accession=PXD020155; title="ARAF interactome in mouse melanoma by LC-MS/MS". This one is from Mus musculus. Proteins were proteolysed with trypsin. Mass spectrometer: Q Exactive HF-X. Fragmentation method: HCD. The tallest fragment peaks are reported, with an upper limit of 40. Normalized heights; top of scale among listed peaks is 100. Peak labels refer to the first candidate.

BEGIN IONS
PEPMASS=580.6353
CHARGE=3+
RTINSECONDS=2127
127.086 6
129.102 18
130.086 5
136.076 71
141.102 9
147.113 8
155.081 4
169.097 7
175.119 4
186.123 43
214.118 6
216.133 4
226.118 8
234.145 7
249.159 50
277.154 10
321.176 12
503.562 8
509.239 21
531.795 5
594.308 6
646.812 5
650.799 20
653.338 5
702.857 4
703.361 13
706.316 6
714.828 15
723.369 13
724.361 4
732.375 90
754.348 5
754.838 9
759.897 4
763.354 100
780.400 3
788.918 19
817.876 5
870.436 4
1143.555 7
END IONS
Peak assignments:
y1: 147.113
y2: 234.145
y3: 321.176
y6: 594.308
y10(2+): 531.795
y12(2+): 653.338
y14(2+): 732.375
y15(2+): 788.918
b2: 277.154
y1-H2O: 129.102
y1-NH3: 130.086
y2-H2O: 216.133
y14-H2O(2+): 723.369
y15-NH3(2+): 780.400
a2: 249.159
immonium Y: 136.076
Possible identities:
* YLGTQDRAQLSSVSSK (99%)
Modified residues: none; Chemical formula: C73H122N22O27; Matched intensity: 50%; Bonds covered: 8 of 15; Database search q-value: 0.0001; Source protein: Zinc finger CCCH-type antiviral protein 1 (Zc3hav1, Q3UPF5); Protein positions: 296-311; Organism: Mus musculus; Order not fixed by the main ion series: G3-T4, Q5-D6, R7-L10, S11-V13